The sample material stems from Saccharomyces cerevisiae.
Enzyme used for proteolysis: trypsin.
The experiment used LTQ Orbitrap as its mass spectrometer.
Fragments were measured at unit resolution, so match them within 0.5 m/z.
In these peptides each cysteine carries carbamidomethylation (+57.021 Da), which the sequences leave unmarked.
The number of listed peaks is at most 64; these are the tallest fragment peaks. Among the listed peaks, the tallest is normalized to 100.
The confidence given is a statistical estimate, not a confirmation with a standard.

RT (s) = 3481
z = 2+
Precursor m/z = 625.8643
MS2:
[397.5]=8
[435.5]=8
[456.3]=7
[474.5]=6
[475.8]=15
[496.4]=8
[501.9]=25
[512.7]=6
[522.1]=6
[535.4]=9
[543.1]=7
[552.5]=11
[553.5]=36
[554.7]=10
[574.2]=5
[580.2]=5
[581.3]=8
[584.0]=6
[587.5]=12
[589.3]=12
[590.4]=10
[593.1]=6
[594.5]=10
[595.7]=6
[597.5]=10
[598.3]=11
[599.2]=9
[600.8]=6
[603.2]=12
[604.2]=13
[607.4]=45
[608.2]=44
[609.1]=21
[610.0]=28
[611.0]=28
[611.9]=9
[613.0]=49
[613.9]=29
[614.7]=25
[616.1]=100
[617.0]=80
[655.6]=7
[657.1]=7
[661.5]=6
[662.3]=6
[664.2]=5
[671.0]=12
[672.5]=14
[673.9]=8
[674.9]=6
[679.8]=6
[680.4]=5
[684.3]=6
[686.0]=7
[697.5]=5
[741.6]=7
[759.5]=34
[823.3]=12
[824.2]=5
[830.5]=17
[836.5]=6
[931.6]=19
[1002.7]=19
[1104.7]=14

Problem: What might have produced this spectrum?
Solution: FTATASLGVIHK(+6.02)
Estimated confidence: 99%

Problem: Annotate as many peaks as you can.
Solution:
501.9,y10^2+
552.5,y11^2+
672.5,y6
741.6,y7-H2O
759.5,y7
830.5,y8
931.6,y9
1002.7,y10

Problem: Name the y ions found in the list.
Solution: y6, y7, y8, y9, y10 and y11.